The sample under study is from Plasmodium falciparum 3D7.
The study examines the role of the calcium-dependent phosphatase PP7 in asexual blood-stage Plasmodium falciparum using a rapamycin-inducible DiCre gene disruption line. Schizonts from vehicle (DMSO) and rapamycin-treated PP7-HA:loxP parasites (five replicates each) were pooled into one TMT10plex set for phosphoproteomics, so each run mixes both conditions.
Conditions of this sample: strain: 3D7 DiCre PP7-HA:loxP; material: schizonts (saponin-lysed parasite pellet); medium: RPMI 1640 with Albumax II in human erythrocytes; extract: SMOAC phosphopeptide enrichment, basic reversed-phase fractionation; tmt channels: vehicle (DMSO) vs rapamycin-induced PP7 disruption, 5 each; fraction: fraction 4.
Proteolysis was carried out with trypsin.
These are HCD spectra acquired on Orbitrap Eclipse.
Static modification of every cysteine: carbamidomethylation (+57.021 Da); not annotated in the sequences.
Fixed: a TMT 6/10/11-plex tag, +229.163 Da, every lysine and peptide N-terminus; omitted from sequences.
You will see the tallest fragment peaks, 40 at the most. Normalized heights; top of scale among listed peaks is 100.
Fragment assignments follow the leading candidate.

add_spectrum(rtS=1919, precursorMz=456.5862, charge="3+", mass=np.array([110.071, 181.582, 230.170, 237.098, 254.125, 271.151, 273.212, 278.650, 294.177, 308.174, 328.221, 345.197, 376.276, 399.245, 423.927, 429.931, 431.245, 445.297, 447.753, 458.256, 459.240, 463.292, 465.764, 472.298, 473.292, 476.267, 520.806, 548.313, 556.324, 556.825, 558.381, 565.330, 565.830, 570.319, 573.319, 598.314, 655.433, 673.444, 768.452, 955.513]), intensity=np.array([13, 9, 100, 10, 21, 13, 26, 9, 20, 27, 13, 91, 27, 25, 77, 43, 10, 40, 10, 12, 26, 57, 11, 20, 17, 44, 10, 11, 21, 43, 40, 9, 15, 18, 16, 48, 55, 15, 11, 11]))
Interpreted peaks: 376.28 is y1 +K, 345.20 is b1 +D, 459.24 is b2 +N, 308.17 is b3^2 +R, 445.30 is y2-H3PO4, 558.38 is y3-H3PO4, 655.43 is y4-H3PO4, 328.22 is y4-H3PO4^2, 463.29 is y6-H3PO4^2, 598.31 is b3-NH3, 447.75 is b6-H3PO4^2, 431.25 is a2, 423.93 is parent-H3PO4^3, 271.15 is int. NR, 230.17 is whole tag
Candidate peptides: {"DNRPLS(+79.97)K": "99%"}
PTMs: phosphorylation on S6 | Formula: C50[13C]8H101N14[15N]2O19P | Precursor error: -0.6 ppm | Backbone bonds with an ion: 4 of 6 | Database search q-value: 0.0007 | Protein match: Uncharacterized protein (PF3D7_1313500, Q8IEH8)